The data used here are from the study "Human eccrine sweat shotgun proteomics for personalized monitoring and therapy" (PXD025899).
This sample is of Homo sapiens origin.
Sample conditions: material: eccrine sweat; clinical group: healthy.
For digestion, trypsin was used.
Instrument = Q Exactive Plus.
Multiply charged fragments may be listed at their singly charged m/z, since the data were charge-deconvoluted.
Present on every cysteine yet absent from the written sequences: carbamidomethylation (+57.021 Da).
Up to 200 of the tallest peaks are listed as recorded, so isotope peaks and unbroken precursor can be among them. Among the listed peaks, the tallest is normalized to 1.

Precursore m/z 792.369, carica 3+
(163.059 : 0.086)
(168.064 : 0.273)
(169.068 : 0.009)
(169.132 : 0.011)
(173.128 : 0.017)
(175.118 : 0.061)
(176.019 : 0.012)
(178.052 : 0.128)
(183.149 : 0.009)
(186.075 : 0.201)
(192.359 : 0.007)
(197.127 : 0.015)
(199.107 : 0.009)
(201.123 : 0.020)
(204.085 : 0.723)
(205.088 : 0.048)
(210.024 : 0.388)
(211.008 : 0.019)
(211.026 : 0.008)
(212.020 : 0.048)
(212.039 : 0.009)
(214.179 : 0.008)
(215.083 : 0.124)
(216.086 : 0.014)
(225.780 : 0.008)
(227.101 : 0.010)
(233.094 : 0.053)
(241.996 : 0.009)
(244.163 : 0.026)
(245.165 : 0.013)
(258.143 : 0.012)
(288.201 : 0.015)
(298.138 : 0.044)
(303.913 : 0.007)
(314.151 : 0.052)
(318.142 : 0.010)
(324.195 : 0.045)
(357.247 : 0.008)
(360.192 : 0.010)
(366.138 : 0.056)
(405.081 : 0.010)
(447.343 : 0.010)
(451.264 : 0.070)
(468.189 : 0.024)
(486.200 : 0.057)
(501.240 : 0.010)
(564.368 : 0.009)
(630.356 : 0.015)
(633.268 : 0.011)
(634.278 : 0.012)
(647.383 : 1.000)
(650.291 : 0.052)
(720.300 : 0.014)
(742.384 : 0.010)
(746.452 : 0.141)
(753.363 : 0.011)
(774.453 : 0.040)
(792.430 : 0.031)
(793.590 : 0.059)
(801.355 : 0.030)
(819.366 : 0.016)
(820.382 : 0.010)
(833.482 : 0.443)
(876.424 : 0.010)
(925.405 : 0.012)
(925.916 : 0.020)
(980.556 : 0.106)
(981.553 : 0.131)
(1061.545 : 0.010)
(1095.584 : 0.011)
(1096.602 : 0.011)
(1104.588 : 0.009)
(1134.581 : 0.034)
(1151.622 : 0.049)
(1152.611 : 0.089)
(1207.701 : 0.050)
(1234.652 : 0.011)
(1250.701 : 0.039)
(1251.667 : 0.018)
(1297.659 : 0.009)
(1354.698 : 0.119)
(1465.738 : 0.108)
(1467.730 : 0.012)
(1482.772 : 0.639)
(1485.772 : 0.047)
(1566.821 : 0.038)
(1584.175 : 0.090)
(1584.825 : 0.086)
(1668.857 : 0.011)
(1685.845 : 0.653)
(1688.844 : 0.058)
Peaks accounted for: 175.12: y(1); 288.20: y(2); 451.26: y(3); 647.38: y(5); 324.20: y(5)^2+; 746.45: y(6); 833.48: y(7); 980.56: y(8); 1151.62: y(10); 233.09: b(2); 650.29: b(6); 630.36: y(5)-17; 1134.58: y(10)-17; 215.08: b(2)-18; 314.15: b(3)-18; 486.20: b(5)-17; 633.27: b(6)-17; 720.30: b(7)-17; 819.37: b(8)-17; 168.06: HexNAc-2H2O oxonium; 186.08: HexNAc-H2O oxonium; 204.09: HexNAc oxonium; 366.14: HexHexNAc oxonium; 1482.77: Y0; 1685.85: Y1; 169.13: internal VP-28; 173.13: internal TV-28; 197.13: internal VP; 201.12: internal TV; 258.14: internal TVG; 360.19: internal PVY; 169.07: HexNAc-2H2O oxonium isotope; 205.09: HexNAc oxonium isotope; 216.09: b(2)-18 isotope; 981.55: y(8) isotope
Match: MTVGN(HexNAc2Hex3)FSVPVYIR (90%)
Modified residues: an N-glycan of composition HexNAc2Hex3 on N5 | Molecular formula: C102H163N19O43S | Theoretical neutral mass: 2374.0873 Da | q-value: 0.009 | Organism: Homo sapiens | Neutral mass: 2374.085 Da